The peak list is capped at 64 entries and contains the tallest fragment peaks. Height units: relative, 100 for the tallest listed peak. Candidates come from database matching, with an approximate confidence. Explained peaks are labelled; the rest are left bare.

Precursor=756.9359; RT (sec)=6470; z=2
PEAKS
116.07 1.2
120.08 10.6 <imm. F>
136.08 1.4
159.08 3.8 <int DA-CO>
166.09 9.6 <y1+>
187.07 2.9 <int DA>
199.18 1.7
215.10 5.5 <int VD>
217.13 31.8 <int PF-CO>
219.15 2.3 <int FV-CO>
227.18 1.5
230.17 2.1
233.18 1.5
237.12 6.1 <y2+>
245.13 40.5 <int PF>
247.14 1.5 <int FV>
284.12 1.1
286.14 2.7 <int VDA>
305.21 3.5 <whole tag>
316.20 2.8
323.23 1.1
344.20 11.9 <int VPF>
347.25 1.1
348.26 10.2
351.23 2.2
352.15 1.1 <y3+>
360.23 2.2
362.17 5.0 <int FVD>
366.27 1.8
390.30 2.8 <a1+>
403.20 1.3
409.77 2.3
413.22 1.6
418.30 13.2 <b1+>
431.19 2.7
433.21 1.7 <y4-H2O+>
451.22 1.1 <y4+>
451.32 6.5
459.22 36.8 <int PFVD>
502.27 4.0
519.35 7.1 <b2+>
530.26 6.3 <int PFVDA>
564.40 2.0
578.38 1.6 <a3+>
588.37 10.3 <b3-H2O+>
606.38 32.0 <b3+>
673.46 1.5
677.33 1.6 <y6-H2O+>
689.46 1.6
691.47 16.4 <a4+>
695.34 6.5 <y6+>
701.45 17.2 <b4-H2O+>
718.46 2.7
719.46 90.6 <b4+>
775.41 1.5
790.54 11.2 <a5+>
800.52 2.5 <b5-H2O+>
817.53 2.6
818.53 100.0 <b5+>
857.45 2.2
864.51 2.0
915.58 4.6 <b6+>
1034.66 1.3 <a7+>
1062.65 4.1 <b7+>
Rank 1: [+304.2071]-LTSLVPFVDAF, high
Theoretical neutral mass: 1511.8560 Da
Intensity explained: 88%
Bond coverage: 10 of 10
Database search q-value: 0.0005
Species: Rattus norvegicus
Measured neutral mass: 1511.857 Da
Termini: one end was not made by the enzyme

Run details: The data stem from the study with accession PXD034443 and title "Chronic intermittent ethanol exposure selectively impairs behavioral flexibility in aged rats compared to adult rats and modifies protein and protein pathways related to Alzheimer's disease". This sample is of Rattus norvegicus origin. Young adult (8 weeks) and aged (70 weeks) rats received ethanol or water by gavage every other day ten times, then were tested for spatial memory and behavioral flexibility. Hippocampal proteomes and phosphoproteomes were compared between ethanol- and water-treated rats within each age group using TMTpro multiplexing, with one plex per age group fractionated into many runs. Recorded for this sample: material: hippocampus; time: aged (70 weeks old at start); tmt mix: ethanol gavage and water gavage rats; fraction: 5. The peptides result from digestion with trypsin. Measurements were performed with Q Exactive HF as the instrument.